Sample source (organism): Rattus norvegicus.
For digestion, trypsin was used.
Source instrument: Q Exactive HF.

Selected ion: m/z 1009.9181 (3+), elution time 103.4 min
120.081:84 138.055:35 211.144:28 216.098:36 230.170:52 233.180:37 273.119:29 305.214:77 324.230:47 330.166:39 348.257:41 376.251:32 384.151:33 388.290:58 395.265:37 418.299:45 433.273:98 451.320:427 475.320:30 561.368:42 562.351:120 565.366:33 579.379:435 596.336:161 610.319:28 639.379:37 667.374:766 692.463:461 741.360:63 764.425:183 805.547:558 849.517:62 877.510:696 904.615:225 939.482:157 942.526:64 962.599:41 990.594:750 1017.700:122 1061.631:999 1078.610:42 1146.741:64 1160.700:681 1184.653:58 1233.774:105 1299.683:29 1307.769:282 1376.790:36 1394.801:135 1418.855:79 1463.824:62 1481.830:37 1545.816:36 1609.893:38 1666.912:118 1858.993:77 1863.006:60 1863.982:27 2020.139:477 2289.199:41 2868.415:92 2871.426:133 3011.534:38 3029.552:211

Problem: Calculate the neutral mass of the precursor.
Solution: From (m/z − 1.00728) × 3 we get 3026.732 Da.

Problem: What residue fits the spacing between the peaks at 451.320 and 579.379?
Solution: The gap is 128.059, which matches glutamine (Q), residue mass 128.059.

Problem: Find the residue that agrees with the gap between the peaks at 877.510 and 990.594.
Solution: The separation is 113.084, consistent with leucine or isoleucine (L/I) at residue mass 113.084.

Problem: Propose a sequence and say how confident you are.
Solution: (tmtpro)-QYAPLLAVFSSQGQSELVLLQK(tmtpro) - high, 99%

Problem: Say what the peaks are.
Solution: y1 (451.320) | y2 (579.379) | y3 (692.463) | y4 (805.547) | y5 (904.615) | y6 (1017.700) | y7 (1146.741) | y8 (1233.774) | y10 (1418.855) | b1 (433.273) | b2 (596.336) | b3 (667.374) | b4 (764.425) | b5 (877.510) | b6 (990.594) | b7 (1061.631) | b8 (1160.700) | b9 (1307.769) | b10 (1394.801) | b11 (1481.830) | b12 (1609.893) | b13 (1666.912) | y2-H2O (561.368) | y2-NH3 (562.351) | y7-NH3++ (565.366) | y16-H2O (2020.139) | b10-H2O (1376.790) | b11-H2O (1463.824) | b15-H2O (1863.982) | a3 (639.379) | a5 (849.517) | a6 (962.599) | int(PL) (211.144) | int(SQ) (216.098) | int(SQG) (273.119) | int(PLL) (324.230) | int(SEL) (330.166) | int(APLL) (395.265) | immonium F (120.081) | whole tag (305.214)

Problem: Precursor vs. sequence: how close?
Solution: +0.8 ppm, based on a calculated m/z of 1009.9173.